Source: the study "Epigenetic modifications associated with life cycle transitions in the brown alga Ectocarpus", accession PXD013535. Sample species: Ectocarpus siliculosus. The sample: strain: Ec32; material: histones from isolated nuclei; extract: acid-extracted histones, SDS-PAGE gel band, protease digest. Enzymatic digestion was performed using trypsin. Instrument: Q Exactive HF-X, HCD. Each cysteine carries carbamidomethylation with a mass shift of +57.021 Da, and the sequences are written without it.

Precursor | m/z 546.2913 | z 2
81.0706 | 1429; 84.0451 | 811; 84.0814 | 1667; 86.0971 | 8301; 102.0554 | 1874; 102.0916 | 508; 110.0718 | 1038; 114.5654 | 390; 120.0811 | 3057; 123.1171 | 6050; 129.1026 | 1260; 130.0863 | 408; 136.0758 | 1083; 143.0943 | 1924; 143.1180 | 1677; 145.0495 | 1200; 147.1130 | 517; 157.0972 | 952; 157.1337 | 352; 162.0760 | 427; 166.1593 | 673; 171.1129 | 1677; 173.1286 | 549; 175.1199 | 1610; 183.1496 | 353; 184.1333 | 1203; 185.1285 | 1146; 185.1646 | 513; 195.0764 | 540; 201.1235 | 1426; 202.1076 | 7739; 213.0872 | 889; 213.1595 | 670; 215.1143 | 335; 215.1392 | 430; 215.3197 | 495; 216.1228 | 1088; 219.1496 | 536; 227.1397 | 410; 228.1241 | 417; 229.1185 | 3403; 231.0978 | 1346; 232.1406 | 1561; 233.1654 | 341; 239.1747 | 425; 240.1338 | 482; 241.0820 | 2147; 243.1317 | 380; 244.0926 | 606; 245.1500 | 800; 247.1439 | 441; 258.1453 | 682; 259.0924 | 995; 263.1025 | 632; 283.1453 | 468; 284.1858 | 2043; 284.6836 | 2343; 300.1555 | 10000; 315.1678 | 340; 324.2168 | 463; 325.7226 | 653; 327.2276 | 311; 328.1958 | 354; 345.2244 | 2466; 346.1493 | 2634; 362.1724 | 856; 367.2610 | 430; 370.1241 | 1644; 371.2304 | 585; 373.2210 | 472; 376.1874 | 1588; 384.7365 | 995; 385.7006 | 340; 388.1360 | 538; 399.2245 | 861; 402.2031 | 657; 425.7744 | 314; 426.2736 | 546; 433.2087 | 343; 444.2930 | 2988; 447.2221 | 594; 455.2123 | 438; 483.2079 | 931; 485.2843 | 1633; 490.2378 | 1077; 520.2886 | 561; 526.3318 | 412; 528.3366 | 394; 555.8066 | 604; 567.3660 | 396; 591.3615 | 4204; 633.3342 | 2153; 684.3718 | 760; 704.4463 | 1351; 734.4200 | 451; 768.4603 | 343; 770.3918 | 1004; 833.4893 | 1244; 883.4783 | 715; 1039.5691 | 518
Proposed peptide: EEELFVLGR - confident, 99%
Modified residues: none; Chemical formula: C49H78N12O16; Calculated mass: 1090.5659 Da; Precursor mass error: +2.0 ppm; Organism: Ectocarpus siliculosus; Precursor neutral mass: 1090.568 Da
Assigned peaks: 175.12 is y1; 232.14 is y2; 345.22 is y3; 444.29 is y4; 591.36 is y5; 704.45 is y6; 833.49 is y7; 259.09 is b2; 388.14 is b3; 215.11 is y2-NH3; 328.20 is y3-NH3; 241.08 is b2-H2O; 370.12 is b3-H2O; 483.21 is b4-H2O; 102.06 is a1; 231.10 is a2; 84.05 is E-H2O immonium; 86.10 is L/I immonium; 120.08 is F immonium
Probably co-isolated: VGLGSLAGVIHPYPTR/3 at m/z 546.31, with 157.10 is b2; 373.22 is y3; 633.33 is y5; 770.39 is y6; 883.48 is y7; 1039.57 is y9